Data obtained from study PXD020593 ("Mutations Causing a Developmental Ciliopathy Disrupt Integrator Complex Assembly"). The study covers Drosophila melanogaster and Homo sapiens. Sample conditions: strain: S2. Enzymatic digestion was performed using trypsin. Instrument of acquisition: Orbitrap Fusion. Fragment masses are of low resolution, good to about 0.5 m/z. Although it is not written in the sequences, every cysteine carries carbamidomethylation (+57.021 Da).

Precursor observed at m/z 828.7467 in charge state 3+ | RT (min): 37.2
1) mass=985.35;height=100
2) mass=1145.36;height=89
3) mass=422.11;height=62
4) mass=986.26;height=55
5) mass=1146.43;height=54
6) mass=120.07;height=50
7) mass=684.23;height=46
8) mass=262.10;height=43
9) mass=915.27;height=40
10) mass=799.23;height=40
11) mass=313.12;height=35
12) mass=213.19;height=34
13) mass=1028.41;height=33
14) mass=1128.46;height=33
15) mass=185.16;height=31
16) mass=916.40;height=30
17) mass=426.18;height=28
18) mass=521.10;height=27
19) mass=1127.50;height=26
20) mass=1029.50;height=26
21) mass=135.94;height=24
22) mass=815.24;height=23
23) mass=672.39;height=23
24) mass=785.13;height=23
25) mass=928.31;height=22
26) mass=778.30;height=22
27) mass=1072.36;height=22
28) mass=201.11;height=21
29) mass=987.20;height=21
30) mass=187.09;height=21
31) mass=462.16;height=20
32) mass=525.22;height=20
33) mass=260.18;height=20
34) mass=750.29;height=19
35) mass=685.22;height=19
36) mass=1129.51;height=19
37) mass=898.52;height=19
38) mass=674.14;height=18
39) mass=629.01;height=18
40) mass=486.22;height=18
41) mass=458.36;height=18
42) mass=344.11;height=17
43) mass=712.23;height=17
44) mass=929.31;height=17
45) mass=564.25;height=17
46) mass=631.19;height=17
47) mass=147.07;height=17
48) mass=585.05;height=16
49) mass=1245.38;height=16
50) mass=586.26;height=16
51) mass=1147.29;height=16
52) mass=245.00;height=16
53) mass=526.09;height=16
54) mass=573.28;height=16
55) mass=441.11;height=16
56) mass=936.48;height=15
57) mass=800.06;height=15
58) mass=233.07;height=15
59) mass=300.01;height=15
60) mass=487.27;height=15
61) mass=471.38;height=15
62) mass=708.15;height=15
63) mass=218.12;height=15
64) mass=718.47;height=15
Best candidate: LAQLVGEGFLVIVCGEDYVCSR
Certainty: 0.99
Molecular formula: C109H174N28O34S2; Precursor mass error: -0.2 ppm; Explained intensity: 55%; Backbone bonds with an ion: 15 of 21; Taxon: Drosophila melanogaster; Observed mass: 2483.218 Da; Residues the ladder does not order: L1-A2, G6-F9, I12-V13, S21-R22
Ions assigned:
1) mass=985.35;height=100 y8
2) mass=1145.36;height=89 y9
3) mass=422.11;height=62 y3
4) mass=986.26;height=55 y8 isotope
5) mass=1146.43;height=54 y9 isotope
6) mass=120.07;height=50 imm. F
7) mass=684.23;height=46 y5
8) mass=262.10;height=43 y2
9) mass=915.27;height=40 none
10) mass=799.23;height=40 y6
11) mass=313.12;height=35 b3
12) mass=213.19;height=34 none
13) mass=1028.41;height=33 b10
14) mass=1128.46;height=33 none
15) mass=185.16;height=31 b2
16) mass=916.40;height=30 none
17) mass=426.18;height=28 b4
18) mass=521.10;height=27 y4
19) mass=1127.50;height=26 b11
20) mass=1029.50;height=26 b10 isotope
21) mass=135.94;height=24 imm. Y
22) mass=815.24;height=23 none
23) mass=672.39;height=23 none
24) mass=785.13;height=23 none
25) mass=928.31;height=22 y7
26) mass=778.30;height=22 none
27) mass=1072.36;height=22 none
28) mass=201.11;height=21 none
29) mass=987.20;height=21 none
30) mass=187.09;height=21 none
31) mass=462.16;height=20 none
32) mass=525.22;height=20 b5
33) mass=260.18;height=20 none
34) mass=750.29;height=19 b8-H2O or b14++
35) mass=685.22;height=19 y5 isotope
36) mass=1129.51;height=19 none
37) mass=898.52;height=19 none
38) mass=674.14;height=18 none
39) mass=629.01;height=18 none
40) mass=486.22;height=18 none
41) mass=458.36;height=18 b9++
42) mass=344.11;height=17 none
43) mass=712.23;height=17 none
44) mass=929.31;height=17 none
45) mass=564.25;height=17 b6-H2O or b11++
46) mass=631.19;height=17 none
47) mass=147.07;height=17 none
48) mass=585.05;height=16 none
49) mass=1245.38;height=16 none
50) mass=586.26;height=16 none
51) mass=1147.29;height=16 none
52) mass=245.00;height=16 none
53) mass=526.09;height=16 none
54) mass=573.28;height=16 y9++
55) mass=441.11;height=16 none
56) mass=936.48;height=15 none
57) mass=800.06;height=15 y6 isotope
58) mass=233.07;height=15 none
59) mass=300.01;height=15 none
60) mass=487.27;height=15 none
61) mass=471.38;height=15 none
62) mass=708.15;height=15 none
63) mass=218.12;height=15 none
64) mass=718.47;height=15 none